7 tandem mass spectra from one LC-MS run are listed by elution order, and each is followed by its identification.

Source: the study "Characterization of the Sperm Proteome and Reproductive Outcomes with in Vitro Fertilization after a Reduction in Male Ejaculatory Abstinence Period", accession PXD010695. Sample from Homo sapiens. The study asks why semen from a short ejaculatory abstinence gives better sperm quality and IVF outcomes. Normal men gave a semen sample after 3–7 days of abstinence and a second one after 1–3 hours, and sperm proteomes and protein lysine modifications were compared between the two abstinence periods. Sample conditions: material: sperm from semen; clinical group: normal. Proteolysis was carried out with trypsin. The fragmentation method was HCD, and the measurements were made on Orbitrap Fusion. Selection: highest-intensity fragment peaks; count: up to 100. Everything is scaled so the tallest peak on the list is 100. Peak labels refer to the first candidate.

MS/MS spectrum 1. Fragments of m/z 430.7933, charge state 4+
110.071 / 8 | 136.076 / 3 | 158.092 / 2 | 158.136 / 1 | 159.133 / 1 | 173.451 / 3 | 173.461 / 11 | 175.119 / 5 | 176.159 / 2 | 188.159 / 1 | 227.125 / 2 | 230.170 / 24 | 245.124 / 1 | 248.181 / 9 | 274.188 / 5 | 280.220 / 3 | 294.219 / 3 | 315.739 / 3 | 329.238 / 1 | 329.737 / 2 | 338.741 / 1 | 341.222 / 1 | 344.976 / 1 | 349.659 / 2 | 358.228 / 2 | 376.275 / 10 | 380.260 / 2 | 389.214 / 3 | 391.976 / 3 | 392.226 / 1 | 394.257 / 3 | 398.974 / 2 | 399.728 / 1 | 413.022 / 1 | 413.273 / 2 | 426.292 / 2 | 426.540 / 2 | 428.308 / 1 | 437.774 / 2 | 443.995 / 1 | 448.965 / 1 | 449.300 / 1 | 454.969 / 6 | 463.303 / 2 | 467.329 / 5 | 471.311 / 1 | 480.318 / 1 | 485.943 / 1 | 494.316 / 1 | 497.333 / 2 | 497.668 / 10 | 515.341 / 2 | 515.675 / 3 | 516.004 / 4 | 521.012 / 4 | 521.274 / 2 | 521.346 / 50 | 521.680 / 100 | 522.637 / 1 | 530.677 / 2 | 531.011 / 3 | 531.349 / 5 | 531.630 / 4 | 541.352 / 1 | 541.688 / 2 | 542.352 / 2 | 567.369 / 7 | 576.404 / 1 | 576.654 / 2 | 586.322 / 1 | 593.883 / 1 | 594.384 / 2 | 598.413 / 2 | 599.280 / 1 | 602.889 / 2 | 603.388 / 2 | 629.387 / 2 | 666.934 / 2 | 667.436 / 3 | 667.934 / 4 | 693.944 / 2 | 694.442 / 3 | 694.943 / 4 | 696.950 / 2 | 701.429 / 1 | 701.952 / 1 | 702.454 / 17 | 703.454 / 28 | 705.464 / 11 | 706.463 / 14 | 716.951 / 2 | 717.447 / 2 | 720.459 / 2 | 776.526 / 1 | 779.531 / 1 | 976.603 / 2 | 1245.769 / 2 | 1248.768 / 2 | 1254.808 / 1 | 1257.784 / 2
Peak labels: whole tag at 230.170, b1++ at 294.219, b2++ at 329.737, y1 at 376.275, b3++ at 394.257, precursor-H2O++++ at 426.292, precursor-NH3++++ at 426.540, b4++ at 437.774, b6+++ at 448.965, b6+++ M+1 at 449.300, y4++ at 467.329, b5++ at 494.316, y6++ at 567.369
First choice: [+229.1629]-K[+229.1629]AESLK[+229.1629]K[+229.1629] (prob. 0.90)
Modifications: a TMT 6/10/11-plex tag on the N-terminus, a TMT 6/10/11-plex tag on K1, a TMT 6/10/11-plex tag on K6 and a TMT 6/10/11-plex tag on K7
Molecular formula: C67[13C]16H146N14[15N]4O19
Mass error: +0.6 ppm

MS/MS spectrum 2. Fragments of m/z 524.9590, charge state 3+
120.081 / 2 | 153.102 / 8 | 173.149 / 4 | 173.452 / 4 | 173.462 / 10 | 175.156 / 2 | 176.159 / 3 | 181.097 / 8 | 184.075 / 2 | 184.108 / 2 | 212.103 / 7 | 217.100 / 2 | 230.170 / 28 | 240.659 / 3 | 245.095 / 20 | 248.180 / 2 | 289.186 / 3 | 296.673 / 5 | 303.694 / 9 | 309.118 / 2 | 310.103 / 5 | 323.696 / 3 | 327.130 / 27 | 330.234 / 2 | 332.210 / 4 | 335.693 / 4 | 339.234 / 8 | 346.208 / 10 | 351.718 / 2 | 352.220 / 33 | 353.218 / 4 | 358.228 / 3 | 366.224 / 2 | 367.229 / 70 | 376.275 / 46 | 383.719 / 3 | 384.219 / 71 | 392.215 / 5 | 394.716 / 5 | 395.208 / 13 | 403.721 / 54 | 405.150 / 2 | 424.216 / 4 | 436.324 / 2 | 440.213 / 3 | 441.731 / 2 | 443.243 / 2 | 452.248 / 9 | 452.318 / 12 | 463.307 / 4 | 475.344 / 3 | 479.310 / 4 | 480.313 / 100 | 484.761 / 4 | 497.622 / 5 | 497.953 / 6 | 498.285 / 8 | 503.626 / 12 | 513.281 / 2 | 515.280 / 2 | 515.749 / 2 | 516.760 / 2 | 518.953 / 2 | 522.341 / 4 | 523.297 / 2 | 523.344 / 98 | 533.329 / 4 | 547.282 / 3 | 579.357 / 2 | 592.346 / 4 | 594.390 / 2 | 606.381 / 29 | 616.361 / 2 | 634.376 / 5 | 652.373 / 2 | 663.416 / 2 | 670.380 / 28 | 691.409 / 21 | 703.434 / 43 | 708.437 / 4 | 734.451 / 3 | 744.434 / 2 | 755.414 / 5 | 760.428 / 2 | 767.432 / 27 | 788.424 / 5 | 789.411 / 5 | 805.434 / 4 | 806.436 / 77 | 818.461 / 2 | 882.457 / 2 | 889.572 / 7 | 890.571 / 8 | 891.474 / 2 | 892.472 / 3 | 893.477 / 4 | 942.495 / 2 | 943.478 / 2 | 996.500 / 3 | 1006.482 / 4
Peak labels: immonium F at 120.081, int(PN-CO) at 184.108, int(PN) at 212.103, int(PM[+15.9949]-CO) at 217.100, whole tag at 230.170, b2++ at 240.659, int(PM[+15.9949]) at 245.095, b3++ at 289.186, y3-CH4SO++ at 303.694, int(PND) at 327.130, y3++ at 335.693, a1 at 339.234, b4++ at 346.208, y4-CH4SO++ at 352.220, b1 at 367.229, y1 at 376.275, y4++ at 384.219, b5-H2O++ at 394.716, b5-NH3++ at 395.208, b5++ at 403.721, int(LPND) at 440.213, y5++ at 441.731, b6-H2O++ at 443.243, b6++ at 452.248, a2 at 452.318, b2 at 480.313, precursor-CH4SO+++ at 503.626, y7-CH4SO++ at 515.280, b7-H2O++ at 516.760, precursor-H2O+++ at 518.953, y2 at 523.344, y7++ at 547.282, y3-CH4SO at 606.381, y3-H2O at 652.373, a4 at 663.416, y3 at 670.380, b4 at 691.409, y4-CH4SO at 703.434, y4 at 767.432, b5-H2O at 788.424, b5-NH3 at 789.411, b5 at 806.436, y5-CH4SO at 818.461, y5 at 882.457, y6 at 996.500
First choice: [+229.1629]-HLPNDPM[+15.9949]FK[+229.1629] (prob. 0.99)
Modifications: a TMT 6/10/11-plex tag on the N-terminus, oxidation on M7 and a TMT 6/10/11-plex tag on K9
Molecular formula: C66[13C]8H115N15[15N]2O18S
Mass error: +1.0 ppm

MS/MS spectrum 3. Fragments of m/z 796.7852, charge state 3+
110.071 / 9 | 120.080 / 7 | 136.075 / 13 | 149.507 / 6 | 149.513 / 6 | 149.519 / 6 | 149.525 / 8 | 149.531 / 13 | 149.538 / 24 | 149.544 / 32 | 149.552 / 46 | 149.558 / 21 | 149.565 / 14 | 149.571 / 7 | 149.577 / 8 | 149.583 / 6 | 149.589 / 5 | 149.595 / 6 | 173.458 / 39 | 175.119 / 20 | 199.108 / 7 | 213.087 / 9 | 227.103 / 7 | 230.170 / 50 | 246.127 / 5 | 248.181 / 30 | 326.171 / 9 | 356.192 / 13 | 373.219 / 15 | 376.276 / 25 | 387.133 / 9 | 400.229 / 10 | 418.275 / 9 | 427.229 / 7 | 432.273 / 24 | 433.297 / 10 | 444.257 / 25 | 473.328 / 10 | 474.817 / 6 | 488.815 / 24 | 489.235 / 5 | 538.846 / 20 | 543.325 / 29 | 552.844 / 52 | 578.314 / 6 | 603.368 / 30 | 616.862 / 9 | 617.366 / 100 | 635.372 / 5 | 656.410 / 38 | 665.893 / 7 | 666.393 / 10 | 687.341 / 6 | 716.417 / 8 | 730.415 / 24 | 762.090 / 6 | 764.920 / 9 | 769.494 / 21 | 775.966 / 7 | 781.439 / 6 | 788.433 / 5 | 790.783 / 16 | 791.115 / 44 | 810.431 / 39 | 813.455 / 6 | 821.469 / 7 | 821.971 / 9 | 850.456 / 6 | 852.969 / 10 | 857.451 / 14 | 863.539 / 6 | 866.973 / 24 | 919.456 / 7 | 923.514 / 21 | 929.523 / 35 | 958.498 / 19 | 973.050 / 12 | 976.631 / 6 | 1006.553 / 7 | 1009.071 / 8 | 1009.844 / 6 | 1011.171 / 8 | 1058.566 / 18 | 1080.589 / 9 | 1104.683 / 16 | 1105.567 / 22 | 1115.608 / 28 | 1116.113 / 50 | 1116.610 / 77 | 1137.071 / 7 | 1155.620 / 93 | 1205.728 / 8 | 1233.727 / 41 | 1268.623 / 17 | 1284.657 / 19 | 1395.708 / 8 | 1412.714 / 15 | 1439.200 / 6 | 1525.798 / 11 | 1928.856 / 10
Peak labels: immonium F at 120.080, y1 at 175.119, int(PT) at 199.108, int(EP) at 227.103, whole tag at 230.170, y3-NH3 at 356.192, y3 at 373.219, int(PEC[+57.0215]) at 387.133, y4-NH3 at 427.229, b3++ at 432.273, y4 at 444.257, b4++ at 488.815, y5 at 543.325, b5++ at 552.844, y10++ at 578.314, b6++ at 617.366, y6 at 656.410, b7++ at 665.893, b7++ M+1 at 666.393, b8++ at 730.415, y7 at 769.494, precursor-H2O+++ at 790.783, precursor-NH3+++ at 791.115, b9++ at 810.431, b3 at 863.539, b10++ at 866.973, b11++ at 923.514, y8 at 929.523, b12++ at 973.050, b4 at 976.631, y15++ at 1006.553, y9 at 1058.566, b5 at 1104.683, y10 at 1155.620, a6 at 1205.728, b6 at 1233.727, y11 at 1284.657, y12 at 1412.714, y13 at 1525.798
First choice: [+229.1629]-FK[+229.1629]ELQEPEC[+57.0215]IIVAPTR (prob. 0.99)
Modifications: a TMT 6/10/11-plex tag on the N-terminus, a TMT 6/10/11-plex tag on K2 and carbamidomethylation on C9
Molecular formula: C102[13C]8H180N24[15N]2O30S
Mass error: +2.1 ppm

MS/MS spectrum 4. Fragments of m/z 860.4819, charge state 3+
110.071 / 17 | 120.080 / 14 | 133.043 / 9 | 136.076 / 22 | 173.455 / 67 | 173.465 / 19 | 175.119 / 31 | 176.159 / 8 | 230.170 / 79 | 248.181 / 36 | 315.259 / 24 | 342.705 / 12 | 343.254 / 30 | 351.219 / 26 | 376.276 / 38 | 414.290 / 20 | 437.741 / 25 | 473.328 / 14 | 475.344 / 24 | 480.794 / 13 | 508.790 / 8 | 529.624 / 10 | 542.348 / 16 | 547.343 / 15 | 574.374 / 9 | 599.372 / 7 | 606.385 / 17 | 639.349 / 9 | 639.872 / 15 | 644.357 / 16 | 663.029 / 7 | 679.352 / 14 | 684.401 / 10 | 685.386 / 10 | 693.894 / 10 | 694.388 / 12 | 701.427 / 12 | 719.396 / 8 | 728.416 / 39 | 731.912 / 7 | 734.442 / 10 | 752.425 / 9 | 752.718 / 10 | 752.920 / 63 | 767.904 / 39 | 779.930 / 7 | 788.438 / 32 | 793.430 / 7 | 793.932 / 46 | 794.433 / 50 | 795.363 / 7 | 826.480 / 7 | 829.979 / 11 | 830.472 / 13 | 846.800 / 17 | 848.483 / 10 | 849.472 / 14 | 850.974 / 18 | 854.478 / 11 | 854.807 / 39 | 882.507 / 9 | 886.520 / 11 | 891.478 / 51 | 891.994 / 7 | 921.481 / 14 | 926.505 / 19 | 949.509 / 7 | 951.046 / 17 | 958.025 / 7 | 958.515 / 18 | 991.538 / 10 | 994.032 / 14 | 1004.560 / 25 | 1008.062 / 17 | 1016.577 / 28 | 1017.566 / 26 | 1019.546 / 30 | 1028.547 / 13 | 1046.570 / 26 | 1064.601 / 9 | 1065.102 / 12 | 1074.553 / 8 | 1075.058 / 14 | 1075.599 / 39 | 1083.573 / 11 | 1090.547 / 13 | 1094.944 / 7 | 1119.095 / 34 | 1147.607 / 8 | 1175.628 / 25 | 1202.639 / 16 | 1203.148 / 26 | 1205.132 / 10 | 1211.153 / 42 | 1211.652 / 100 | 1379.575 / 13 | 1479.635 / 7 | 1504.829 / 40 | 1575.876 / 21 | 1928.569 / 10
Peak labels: immonium Y at 136.076, y1 at 175.119, whole tag at 230.170, a1 at 315.259, b1 at 343.254, b2 at 414.290, b3 at 542.348, b4 at 599.372, y8++ at 639.872, y5 at 679.352, b5 at 728.416, y10++ at 752.920, y11-NH3++ at 779.930, y11++ at 788.438, b11++ at 829.979, precursor-H2O+++ at 854.478, precursor-NH3+++ at 854.807, b12++ at 886.520, b6 at 891.478, y7 at 921.481, y13++ at 926.505, b13++ at 951.046, b7 at 1004.560, b14++ at 1008.062, y15++ at 1019.546, b15++ at 1064.601, b15++ M+1 at 1065.102, y16-NH3++ at 1075.058, b8 at 1075.599, y16++ at 1083.573, y17++ at 1119.095, b17++ at 1203.148, y10 at 1504.829, y11 at 1575.876
First choice: [+229.1629]-LAQGEYIAPEK[+229.1629]IENIYNR (prob. 0.99)
Modifications: a TMT 6/10/11-plex tag on the N-terminus and a TMT 6/10/11-plex tag on K11
Molecular formula: C111[13C]8H189N27[15N]2O34
Mass error: +3.0 ppm

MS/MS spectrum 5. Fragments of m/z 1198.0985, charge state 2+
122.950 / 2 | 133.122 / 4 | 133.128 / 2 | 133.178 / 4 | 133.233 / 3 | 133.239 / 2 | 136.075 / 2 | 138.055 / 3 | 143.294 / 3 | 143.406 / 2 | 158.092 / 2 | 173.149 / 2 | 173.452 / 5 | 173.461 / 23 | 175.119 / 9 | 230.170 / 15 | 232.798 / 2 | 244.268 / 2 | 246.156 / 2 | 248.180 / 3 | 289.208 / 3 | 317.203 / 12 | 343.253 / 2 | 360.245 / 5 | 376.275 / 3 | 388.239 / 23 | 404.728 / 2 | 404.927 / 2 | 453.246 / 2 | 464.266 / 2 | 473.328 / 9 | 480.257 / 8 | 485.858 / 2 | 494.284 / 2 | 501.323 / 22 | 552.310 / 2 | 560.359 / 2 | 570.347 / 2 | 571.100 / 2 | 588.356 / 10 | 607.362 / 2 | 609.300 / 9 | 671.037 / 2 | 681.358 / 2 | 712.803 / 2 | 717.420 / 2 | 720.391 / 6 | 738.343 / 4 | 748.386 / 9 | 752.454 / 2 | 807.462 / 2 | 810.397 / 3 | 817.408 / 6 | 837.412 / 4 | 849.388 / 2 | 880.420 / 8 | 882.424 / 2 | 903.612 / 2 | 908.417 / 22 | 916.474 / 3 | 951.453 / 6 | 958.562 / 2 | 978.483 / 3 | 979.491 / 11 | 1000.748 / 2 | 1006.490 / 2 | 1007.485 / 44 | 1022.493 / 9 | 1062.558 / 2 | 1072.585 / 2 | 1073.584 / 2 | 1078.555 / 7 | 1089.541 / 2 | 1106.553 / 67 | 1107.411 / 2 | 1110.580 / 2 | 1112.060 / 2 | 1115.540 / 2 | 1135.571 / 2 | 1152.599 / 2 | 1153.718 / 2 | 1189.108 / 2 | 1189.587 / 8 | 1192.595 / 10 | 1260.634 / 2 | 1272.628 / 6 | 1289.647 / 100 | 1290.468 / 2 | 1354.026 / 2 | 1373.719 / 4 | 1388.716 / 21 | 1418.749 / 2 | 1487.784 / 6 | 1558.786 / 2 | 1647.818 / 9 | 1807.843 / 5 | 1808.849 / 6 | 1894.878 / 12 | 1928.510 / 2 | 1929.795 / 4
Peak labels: immonium Y at 136.075, y1-NH3 at 158.092, y1 at 175.119, whole tag at 230.170, y2 at 246.156, a1 at 289.208, b1 at 317.203, a2 at 360.245, b2 at 388.239, int(PGLAN) at 453.246, a3 at 473.328, y4 at 480.257, b3 at 501.323, int(PGLANV) at 552.310, a4 at 560.359, b4-H2O at 570.347, b4 at 588.356, y5 at 609.300, a5 at 720.391, y6 at 738.343, b5 at 748.386, y7 at 837.412, a6 at 880.420, b6 at 908.417, y8 at 951.453, a7 at 979.491, b7 at 1007.485, y9 at 1022.493, a8 at 1078.555, b8 at 1106.553, y10 at 1135.571, precursor-NH3++ at 1189.587, y11 at 1192.595, b10 at 1260.634, y12-NH3 at 1272.628, y12 at 1289.647, b11 at 1373.719, y13 at 1388.716, y14 at 1487.784, b13 at 1558.786, y15 at 1647.818, y16 at 1807.843, y16 M+1 at 1808.849, y17 at 1894.878
First choice: [+229.1629]-SALSC[+57.0215]C[+57.0215]VVPGLANVEEYAAR (prob. 0.99)
Modifications: a TMT 6/10/11-plex tag on the N-terminus, carbamidomethylation on C5 and carbamidomethylation on C6
Molecular formula: C99[13C]4H168N27[15N]O33S2
Mass error: -2.1 ppm

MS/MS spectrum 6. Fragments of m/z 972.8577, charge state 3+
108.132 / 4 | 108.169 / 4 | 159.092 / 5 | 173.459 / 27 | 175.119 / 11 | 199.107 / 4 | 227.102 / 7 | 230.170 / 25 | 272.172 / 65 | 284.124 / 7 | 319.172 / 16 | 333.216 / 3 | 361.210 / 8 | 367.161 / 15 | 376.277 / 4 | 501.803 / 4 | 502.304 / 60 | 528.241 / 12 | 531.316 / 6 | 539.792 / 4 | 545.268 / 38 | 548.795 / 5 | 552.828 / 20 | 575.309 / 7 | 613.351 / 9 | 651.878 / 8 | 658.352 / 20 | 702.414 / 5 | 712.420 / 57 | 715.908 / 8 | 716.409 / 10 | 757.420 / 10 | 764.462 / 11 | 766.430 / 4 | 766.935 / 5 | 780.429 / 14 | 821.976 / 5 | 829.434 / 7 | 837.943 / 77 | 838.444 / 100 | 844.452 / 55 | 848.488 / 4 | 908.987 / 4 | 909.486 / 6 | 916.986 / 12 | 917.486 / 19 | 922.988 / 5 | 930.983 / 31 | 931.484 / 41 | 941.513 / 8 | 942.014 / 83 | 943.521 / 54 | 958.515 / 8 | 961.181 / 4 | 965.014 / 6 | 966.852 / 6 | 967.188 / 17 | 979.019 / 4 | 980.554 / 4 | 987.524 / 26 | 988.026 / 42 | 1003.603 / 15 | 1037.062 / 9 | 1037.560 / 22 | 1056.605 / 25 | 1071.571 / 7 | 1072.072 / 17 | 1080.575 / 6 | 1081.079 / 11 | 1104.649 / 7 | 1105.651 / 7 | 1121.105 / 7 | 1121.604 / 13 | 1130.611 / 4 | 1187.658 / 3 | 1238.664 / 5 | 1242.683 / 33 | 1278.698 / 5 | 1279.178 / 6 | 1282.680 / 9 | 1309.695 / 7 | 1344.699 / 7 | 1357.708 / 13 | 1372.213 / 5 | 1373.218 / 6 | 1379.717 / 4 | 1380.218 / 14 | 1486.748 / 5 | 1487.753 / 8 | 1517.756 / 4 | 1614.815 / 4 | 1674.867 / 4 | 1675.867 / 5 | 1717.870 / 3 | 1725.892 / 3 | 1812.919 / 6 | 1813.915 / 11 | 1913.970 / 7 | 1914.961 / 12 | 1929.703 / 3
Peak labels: immonium W at 159.092, y1 at 175.119, int(TP) at 199.107, int(PE) at 227.102, whole tag at 230.170, int(PEG) at 284.124, y3 at 319.172, a1 at 333.216, b1 at 361.210, b5++ at 502.304, y5-NH3 at 528.241, b3 at 531.316, y5 at 545.268, b6++ at 552.828, b8++ at 651.878, y6 at 658.352, b9++ at 715.908, b9++ M+1 at 716.409, y7 at 757.420, b10++ at 780.429, b11-NH3++ at 829.434, b11++ at 837.943, b11++ M+1 at 838.444, y8 at 844.452, b12++ at 930.983, b12++ M+1 at 931.484, y9 at 943.521, precursor-H2O+++ at 966.852, precursor-NH3+++ at 967.188, b13-NH3++ at 979.019, b13++ at 987.524, b13++ M+1 at 988.026, b5 at 1003.603, b14++ at 1037.062, b14++ M+1 at 1037.560, y10 at 1056.605, b15-H2O++ at 1071.571, b15-H2O++ M+1 at 1072.072, b15++ at 1080.575, b15++ M+1 at 1081.079, b6 at 1104.649, b6 M+1 at 1105.651, b16-H2O++ at 1121.105, b16-NH3++ at 1121.604, y11 at 1242.683, y12 at 1357.708, y13 at 1486.748, y13 M+1 at 1487.753, y14 at 1614.815, b11 at 1674.867, b11 M+1 at 1675.867, y16 at 1812.919, y16 M+1 at 1813.915, y17 at 1913.970, y17 M+1 at 1914.961
First choice: [+229.1629]-MGLK[+229.1629]DTPTQEDWLVSVLPEGSR (prob. 0.99)
Modifications: a TMT 6/10/11-plex tag on the N-terminus and a TMT 6/10/11-plex tag on K4
Molecular formula: C123[13C]8H212N30[15N]2O40S
Mass error: +1.5 ppm

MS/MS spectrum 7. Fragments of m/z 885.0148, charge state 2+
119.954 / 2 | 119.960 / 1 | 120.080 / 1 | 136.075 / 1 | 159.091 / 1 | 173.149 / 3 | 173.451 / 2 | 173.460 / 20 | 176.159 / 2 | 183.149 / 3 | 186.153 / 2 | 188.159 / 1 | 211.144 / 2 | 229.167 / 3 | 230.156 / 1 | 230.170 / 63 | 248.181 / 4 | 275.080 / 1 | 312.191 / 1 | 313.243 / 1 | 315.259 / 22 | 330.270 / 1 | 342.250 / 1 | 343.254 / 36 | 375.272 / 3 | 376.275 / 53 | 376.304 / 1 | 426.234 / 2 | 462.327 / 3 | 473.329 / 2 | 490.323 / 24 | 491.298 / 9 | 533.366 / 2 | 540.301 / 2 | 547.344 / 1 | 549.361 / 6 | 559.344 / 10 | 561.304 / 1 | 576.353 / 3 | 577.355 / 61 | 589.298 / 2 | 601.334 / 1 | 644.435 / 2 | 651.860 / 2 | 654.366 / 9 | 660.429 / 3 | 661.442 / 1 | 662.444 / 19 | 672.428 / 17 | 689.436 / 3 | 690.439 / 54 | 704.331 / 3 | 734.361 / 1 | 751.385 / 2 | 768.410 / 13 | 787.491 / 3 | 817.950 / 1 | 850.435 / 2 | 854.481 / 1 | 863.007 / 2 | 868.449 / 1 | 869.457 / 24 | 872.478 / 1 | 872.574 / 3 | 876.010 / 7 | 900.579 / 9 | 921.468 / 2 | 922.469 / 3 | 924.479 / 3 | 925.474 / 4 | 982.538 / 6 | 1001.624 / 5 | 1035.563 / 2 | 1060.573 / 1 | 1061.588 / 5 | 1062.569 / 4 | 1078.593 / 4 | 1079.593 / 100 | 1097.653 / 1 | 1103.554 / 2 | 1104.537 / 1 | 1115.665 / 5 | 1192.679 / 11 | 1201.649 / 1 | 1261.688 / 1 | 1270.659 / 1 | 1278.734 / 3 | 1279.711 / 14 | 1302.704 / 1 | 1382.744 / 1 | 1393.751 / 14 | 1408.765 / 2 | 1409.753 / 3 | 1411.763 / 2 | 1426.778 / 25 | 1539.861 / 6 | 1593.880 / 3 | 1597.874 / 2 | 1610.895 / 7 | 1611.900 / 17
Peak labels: immonium F at 120.080, immonium Y at 136.075, int(LP-CO) at 183.149, int(LP) at 211.144, whole tag at 230.170, int(PIT) at 312.191, a1 at 315.259, b1 at 343.254, y1 at 376.275, int(PITN) at 426.234, a2 at 462.327, b2 at 490.323, y2 at 491.298, y7++ at 540.301, a3 at 549.361, b3-H2O at 559.344, b3 at 577.355, int(PITNY) at 589.298, y3 at 654.366, a4 at 662.444, b4-H2O at 672.428, b4 at 690.439, y4-NH3 at 751.385, y4 at 768.410, b5 at 787.491, y5 at 869.457, a6 at 872.574, precursor-H2O++ at 876.010, b6 at 900.579, y6 at 982.538, b7 at 1001.624, y7-H2O at 1061.588, y7-NH3 at 1062.569, y7 at 1079.593, b8-H2O at 1097.653, b8 at 1115.665, y8 at 1192.679, b9 at 1278.734, y9 at 1279.711, b10 at 1393.751, y10-H2O at 1408.765, y10-NH3 at 1409.753, y10 at 1426.778
First choice: [+229.1629]-IFSLPITNYDK[+229.1629] (prob. 0.99)
Modifications: a TMT 6/10/11-plex tag on the N-terminus and a TMT 6/10/11-plex tag on K11
Molecular formula: C78[13C]8H135N15[15N]2O22
Mass error: -1.5 ppm